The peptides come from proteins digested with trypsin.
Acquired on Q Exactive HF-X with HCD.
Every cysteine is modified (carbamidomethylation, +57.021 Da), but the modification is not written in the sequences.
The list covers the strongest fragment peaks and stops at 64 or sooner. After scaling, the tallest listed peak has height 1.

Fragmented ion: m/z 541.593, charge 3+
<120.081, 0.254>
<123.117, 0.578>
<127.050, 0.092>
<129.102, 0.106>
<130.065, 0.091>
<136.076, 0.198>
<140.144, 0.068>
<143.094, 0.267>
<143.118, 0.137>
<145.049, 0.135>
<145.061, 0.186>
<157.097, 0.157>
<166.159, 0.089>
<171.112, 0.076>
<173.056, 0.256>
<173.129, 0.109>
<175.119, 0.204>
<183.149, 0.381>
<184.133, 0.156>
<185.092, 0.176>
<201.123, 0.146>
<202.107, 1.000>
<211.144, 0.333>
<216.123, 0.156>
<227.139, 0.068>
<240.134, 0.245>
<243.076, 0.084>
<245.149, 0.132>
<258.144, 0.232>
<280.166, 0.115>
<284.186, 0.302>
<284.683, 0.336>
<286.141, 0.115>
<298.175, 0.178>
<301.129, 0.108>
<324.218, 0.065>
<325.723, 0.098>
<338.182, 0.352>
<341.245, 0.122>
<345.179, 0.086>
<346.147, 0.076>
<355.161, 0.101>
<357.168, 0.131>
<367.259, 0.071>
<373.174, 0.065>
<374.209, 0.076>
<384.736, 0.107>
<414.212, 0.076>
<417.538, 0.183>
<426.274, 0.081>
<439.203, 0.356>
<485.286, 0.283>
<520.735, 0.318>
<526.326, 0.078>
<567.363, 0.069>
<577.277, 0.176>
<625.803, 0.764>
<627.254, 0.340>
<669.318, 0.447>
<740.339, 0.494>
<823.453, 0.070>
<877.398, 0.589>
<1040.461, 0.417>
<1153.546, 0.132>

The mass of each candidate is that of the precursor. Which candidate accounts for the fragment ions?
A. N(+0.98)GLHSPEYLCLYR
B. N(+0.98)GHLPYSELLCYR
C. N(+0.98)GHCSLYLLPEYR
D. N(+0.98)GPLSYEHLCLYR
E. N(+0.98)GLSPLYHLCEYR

The answer is N(+0.98)GLSPLYHLCEYR, option E. Matched b and y ions per candidate: 5 for A, 3 for B, 3 for C, 5 for D and 15 for E.

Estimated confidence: 95%
Interpreted peaks: imm Y 136.076; int. GL-CO 143.118; a2 145.061; int. SP-CO 157.097; int. GL 171.112; b2 173.056; int. LS-CO 173.129; y1 175.119; int. PL-CO 183.149; int. SP 185.092; int. LS 201.123; int. PL 211.144; a3 258.144; int. LSP-H2O 280.166; b3 286.141; int. LSP 298.175; int. YH 301.129; y2 338.182; a4 345.179; b4-H2O 355.161; b4 373.174; int. PLY 374.209; int. LYH 414.212; y6++ 439.203; y7++ 520.735; y8++ 577.277; y9++ 625.803; y4 627.254; y10++ 669.318; y5 740.339; y6 877.398; y7 1040.461; y8 1153.546